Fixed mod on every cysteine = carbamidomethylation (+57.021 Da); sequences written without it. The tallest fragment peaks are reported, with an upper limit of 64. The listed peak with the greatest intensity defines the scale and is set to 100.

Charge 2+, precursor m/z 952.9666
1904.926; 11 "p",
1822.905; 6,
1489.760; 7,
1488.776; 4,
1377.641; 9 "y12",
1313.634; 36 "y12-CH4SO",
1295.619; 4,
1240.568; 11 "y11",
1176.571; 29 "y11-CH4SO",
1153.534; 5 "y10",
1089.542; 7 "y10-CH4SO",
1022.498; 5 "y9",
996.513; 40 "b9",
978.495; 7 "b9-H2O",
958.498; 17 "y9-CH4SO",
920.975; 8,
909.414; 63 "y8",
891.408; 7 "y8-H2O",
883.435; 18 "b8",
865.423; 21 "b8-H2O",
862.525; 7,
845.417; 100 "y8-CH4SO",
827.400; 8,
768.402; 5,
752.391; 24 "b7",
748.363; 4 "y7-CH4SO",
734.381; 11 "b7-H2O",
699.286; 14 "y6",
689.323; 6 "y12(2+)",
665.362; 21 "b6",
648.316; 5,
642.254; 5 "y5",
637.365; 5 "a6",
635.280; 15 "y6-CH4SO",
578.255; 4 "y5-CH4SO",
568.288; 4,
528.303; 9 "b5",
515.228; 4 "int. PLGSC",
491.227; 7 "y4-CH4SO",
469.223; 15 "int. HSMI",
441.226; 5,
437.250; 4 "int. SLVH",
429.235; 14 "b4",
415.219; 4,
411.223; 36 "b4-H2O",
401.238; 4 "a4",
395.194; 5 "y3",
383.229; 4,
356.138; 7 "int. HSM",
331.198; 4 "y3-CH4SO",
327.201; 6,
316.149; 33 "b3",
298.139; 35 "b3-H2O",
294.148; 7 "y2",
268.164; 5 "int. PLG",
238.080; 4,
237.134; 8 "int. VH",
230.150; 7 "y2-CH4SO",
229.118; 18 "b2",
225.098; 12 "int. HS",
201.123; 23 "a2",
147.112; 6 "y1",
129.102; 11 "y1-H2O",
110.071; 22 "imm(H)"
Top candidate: DISLVHSMIPLGSCTM(ox)K
Match confidence: high, 99%
Close rivals: none found
Mods: oxidation on M16
Calculated monoisotopic mass: 1903.9206 Da
Error: -1.0 ppm
Bond coverage: 13 of 16
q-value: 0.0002

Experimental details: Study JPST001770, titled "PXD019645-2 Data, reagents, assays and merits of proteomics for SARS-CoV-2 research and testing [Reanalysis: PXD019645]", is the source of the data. Proteins were proteolysed with trypsin. The instrument used was Orbitrap Fusion Lumos.